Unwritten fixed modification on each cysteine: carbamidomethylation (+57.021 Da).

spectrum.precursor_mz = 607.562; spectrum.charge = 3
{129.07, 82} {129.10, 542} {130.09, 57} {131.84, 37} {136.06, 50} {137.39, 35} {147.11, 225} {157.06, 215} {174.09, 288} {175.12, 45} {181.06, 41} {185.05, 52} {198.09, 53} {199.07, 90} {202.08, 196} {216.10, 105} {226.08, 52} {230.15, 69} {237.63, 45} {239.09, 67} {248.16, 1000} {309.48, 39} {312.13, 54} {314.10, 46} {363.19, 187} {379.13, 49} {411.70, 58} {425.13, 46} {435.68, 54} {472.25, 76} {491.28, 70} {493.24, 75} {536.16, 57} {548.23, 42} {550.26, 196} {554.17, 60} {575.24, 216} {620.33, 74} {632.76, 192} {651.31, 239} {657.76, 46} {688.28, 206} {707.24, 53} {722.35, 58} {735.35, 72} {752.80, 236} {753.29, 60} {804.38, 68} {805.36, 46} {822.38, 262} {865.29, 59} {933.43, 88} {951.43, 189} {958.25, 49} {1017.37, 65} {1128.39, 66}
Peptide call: NSQEDS[Phospho]EESDEKDTK [very high]
Mods: phosphorylation on S6
Formula: C66H106N19O39P
Monoisotopic mass: 1819.6633 Da
Backbone bonds with an ion: 9 of 14
Neutral mass: 1819.664 Da
Peak assignments: 147.11: y(1), 248.16: y(2), 363.19: y(3), 491.28: y(4), 620.33: y(5), 735.35: y(6), 822.38: y(7), 411.70: y(7)^2, 951.43: y(8), 202.08: b(2), 129.10: y(1)-18, 130.09: y(1)-17, 230.15: y(2)-18, 237.63: y(4)-17^2, 805.36: y(7)-17, 632.76: y(11)-98^2, 185.05: b(2)-17, 312.13: b(3)-18, 174.09: a(2), 198.09: internal-SQ-18, 216.10: internal-SQ

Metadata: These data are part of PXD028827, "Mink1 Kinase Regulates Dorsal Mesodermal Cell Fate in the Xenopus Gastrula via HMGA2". Organism: Xenopus tropicalis. Sample details: material: whole embryo lysate, soluble fraction; genotype: wild type; treatment: uninjected control; time: stage 12. MS/MS acquired on LTQ Orbitrap Elite.